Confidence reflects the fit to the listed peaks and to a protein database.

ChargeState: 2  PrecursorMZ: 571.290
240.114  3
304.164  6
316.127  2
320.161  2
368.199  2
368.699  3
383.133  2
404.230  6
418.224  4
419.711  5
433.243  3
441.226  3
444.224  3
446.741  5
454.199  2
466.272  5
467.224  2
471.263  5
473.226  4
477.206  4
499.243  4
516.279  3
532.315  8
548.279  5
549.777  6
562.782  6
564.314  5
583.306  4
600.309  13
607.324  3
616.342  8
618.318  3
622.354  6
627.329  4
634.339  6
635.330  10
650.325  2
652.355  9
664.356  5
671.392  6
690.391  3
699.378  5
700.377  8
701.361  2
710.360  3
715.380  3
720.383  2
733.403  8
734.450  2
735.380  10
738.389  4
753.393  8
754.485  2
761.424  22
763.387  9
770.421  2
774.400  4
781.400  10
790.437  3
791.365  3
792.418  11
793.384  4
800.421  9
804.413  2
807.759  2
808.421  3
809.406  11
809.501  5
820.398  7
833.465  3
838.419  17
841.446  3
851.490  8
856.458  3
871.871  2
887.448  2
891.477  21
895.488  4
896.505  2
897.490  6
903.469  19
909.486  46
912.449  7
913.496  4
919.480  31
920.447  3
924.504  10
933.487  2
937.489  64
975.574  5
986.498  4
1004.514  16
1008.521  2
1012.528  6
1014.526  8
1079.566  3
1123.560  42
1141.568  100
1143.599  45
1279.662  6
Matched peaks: y2+ +VW at 304.16, y6+ at 804.41, y7+ +V at 903.47, y8+ +T at 1004.51, b4+ at 466.27, b5+ +W at 652.36, b6+ +E at 781.40, b7+ +G at 838.42, b7++ at 419.71, b8+ +V at 937.49, y8-H2O+ at 986.50, b5-H2O+ at 634.34, b5-NH3+ at 635.33, b6-H2O+ at 763.39, b7-H2O+ at 820.40, b8-H2O+ at 919.48, b8-NH3+ at 920.45, a6+ at 753.39, a8+ at 909.49, precursor-NH3++ at 562.78, precursor+ at 1141.57, KWE internal at 444.22
Peptide call: HTVKWEGVW
Confidence in the match: 99%
Also possible: nothing close
Modified residues: none
Chemical formula: C55H76N14O13
Matched intensity: 45%
From protein: Sorting and assembly machinery component 50 homolog (SAMM50, Q9Y512)
Position in protein: 224-232
Species: Homo sapiens
Order not shown by the fragments: none

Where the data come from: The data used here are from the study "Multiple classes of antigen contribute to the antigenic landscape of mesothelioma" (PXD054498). This one is from Homo sapiens. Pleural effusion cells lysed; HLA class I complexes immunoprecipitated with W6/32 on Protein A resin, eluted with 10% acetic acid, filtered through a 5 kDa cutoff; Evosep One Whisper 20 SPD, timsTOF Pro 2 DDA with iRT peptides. Experimental condition: material: pleural effusion cells; clinical group: epithelioid malignant pleural mesothelioma; extract: HLA class I peptides (W6/32 immunoprecipitation). Digestion enzyme: none used. Data were collected on Bruker Daltonics timsTOF series.